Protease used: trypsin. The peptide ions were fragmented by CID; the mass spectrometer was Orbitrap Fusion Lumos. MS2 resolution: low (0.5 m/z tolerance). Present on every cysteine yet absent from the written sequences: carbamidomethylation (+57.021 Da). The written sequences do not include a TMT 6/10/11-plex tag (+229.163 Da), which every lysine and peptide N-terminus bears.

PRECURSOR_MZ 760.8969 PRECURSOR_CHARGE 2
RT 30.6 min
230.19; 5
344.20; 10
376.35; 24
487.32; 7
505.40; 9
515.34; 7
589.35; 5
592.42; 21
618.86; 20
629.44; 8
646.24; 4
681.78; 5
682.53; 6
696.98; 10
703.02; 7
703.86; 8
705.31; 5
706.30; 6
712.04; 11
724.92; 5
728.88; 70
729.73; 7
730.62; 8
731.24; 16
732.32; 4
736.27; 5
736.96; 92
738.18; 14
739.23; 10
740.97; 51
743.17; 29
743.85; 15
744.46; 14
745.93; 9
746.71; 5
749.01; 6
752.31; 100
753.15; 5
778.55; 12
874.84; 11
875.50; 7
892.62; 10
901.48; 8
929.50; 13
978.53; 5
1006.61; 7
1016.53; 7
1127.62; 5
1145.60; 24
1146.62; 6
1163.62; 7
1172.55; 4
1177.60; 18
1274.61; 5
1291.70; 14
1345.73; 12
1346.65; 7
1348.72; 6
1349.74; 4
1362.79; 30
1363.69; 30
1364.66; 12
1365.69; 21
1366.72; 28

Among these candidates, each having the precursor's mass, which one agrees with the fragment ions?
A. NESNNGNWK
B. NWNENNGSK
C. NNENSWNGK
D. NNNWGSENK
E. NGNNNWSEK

The answer is E, NGNNNWSEK. Matching the b and y ions to the spectrum gives 5 for A, 5 for B, 5 for C, 6 for D and 15 for E.

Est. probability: 0.99
Peak labels: 344.20 (b1), 376.35 (y1), 505.40 (y2), 515.34 (b3), 589.35 (y8^2+), 592.42 (y3), 629.44 (b4), 752.31 (parent-H2O^2+), 778.55 (y4), 875.50 (y5-NH3), 892.62 (y5), 901.48 (a6), 929.50 (b6), 1006.61 (y6), 1016.53 (b7), 1127.62 (b8-H2O), 1145.60 (b8), 1146.62 (b8 isotope), 1177.60 (y8)